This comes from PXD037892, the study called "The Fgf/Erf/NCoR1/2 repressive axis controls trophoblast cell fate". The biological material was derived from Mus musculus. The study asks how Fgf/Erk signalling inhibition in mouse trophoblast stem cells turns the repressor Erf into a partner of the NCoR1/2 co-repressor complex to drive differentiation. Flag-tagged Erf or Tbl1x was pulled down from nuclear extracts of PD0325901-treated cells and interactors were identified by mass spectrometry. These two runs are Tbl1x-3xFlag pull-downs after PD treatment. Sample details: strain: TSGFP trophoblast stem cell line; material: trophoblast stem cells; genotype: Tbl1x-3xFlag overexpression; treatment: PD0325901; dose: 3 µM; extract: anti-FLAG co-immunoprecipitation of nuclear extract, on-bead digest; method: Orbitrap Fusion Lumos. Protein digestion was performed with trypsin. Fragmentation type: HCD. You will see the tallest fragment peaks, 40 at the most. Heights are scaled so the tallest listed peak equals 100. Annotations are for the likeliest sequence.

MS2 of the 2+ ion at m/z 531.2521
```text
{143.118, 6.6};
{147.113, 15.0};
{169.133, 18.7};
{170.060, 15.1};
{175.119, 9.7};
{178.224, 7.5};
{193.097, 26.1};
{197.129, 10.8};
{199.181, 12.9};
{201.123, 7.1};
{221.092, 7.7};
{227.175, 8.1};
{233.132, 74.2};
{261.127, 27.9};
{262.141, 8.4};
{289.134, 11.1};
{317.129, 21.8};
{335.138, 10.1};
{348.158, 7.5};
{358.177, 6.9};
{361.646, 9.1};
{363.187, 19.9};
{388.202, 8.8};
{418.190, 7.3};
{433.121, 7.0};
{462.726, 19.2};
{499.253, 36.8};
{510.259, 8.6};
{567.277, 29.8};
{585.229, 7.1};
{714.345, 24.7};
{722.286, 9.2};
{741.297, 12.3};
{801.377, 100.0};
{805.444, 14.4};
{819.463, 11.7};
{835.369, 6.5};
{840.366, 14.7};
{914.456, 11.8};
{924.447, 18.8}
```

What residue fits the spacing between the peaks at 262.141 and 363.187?
The residue matching the gap of 101.046 is threonine (T), residue mass 101.048.

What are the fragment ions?
y1 147.113, y2 262.141, y3 363.187, y4 510.259, y5 567.277, y6 714.345, y7 801.377, y8 914.456, b2 261.127, b3 348.158, b2-CH4SO 197.129, a2 233.132, prec-CH4SO^2+ 499.253, int LS 201.123

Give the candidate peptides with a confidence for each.
M[+15.9949]LSFGFTDK [high, 99%]

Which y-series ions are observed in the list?
y1, y2, y3, y4, y5, y6, y7 and y8.